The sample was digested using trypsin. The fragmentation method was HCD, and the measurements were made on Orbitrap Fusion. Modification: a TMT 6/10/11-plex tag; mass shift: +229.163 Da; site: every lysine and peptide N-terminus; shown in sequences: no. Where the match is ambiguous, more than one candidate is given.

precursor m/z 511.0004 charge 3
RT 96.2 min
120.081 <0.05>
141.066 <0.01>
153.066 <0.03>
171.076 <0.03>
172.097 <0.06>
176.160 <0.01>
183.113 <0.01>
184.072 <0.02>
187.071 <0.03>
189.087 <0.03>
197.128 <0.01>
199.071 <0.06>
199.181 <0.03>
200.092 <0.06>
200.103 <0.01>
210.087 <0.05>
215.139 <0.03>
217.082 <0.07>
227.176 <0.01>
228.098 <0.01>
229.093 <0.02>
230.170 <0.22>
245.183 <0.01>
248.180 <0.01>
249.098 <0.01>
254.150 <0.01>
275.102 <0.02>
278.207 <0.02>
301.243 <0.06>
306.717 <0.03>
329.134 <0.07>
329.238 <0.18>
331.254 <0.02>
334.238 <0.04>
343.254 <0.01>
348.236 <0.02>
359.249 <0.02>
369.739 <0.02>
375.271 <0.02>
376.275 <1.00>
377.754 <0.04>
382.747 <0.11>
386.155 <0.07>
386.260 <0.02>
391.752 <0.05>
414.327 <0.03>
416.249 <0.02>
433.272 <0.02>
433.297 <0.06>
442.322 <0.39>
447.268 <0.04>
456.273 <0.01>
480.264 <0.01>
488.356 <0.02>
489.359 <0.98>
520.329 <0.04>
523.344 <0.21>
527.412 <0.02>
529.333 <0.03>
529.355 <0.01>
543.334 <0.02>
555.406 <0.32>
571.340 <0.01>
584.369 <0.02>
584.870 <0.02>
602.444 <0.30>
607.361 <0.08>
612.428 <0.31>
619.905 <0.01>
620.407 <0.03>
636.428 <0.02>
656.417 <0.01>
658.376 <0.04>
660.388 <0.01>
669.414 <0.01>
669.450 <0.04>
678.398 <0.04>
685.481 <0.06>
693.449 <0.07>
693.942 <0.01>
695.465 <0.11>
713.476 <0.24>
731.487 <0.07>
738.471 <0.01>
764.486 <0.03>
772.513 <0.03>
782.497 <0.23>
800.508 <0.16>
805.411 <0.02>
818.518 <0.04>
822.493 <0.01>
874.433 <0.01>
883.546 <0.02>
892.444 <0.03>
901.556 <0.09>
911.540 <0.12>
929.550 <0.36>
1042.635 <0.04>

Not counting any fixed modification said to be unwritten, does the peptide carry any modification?
Nope.

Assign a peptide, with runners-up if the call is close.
{"VILGTSELLK": "almost certain"}

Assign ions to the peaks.
- 171.076: int(TS-18)
- 189.087: int(TS)
- 199.071: int(SE-18)
- 199.181: int(IL-28)
- 217.082: int(SE)
- 227.176: int(IL)
- 230.170: cleaved tag
- 245.183: y2^2
- 301.243: a1
- 329.238: b1
- 359.249: y1-17
- 376.275: y1
- 414.327: a2
- 442.322: b2
- 489.359: y2
- 527.412: a3
- 555.406: b3
- 602.444: y3
- 612.428: b4
- 685.481: a5
- 695.465: b5-18
- 713.476: b5
- 731.487: y4
- 772.513: a6
- 782.497: b6-18
- 800.508: b6
- 818.518: y5
- 901.556: y6-18
- 911.540: b7-18
- 929.550: b7
- 1042.635: b8

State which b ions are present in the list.
b1, b2, b3, b4, b5, b6, b7 and b8.

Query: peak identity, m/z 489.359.
The annotation at m/z 489.359 is y2, which stands for the last 2 residues (LK), charge 1+.